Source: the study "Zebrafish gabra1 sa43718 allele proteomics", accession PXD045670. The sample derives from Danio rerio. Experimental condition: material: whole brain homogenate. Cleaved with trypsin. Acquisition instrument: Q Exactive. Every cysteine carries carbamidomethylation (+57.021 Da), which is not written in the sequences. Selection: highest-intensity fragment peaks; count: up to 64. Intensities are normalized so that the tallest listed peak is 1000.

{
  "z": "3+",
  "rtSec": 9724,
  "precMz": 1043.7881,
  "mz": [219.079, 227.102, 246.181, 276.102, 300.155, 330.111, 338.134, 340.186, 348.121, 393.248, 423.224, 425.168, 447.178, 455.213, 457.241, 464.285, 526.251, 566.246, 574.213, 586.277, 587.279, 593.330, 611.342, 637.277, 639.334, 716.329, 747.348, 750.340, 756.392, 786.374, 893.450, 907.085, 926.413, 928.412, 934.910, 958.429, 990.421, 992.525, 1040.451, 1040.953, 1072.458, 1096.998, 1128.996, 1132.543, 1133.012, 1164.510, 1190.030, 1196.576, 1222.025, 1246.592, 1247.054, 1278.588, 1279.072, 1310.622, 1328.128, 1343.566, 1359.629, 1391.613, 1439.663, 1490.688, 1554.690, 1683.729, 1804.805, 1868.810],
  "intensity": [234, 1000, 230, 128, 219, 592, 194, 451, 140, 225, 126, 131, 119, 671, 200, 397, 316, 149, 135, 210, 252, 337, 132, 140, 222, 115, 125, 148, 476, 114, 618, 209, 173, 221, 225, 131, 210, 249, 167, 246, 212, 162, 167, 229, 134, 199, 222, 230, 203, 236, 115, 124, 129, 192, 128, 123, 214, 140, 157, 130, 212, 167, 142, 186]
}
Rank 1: MSEPEIDALM(ox)QGQEDENGM(ox)VHYEAFVK (99%)
Mods: oxidation on M10 and oxidation on M19; Formula: C132H201N33O49S3; Monoisotopic mass: 3128.3413 Da; Intensity explained: 70%; Cleavages seen: 20 of 26; Order not fixed by the main ion series: M1-S2, P4-E5, M10-Q11, G12-Q13, G18-M19, V26-K27
Peak annotations: 227.102 internal EP | 455.213 internal PEID | 893.450 y7 | 330.111 b3-H2O | 756.392 y6 | 340.186 internal PEI | 464.285 y4 | 593.330 y5 | 526.251 internal PEIDA | 992.525 y8 | 1040.953 y18-CH4SO++ M+1 | 219.079 b2 | 246.181 y2 | 1196.576 y10 | 934.910 y16++ | 393.248 y3 | 639.334 internal PEIDAL | 1190.030 y21-CH4SO++ | 300.155 internal IDA | 1554.690 y13 | 1072.458 y18++ | 990.421 y17-NH3++ | 1222.025 y21++ | 1164.510 y20++ | 1310.622 y11 | 1868.810 y16 | 1128.996 y19++ | 1040.451 y18-CH4SO++ | 1683.729 y14 | 1096.998 y19-CH4SO++ | 1439.663 y12 | 1804.805 y16-CH4SO | 348.121 b3 | 1391.613 y24++ | 574.213 b5 | 1490.688 y13-CH4SO | 276.102 internal M(ox)Q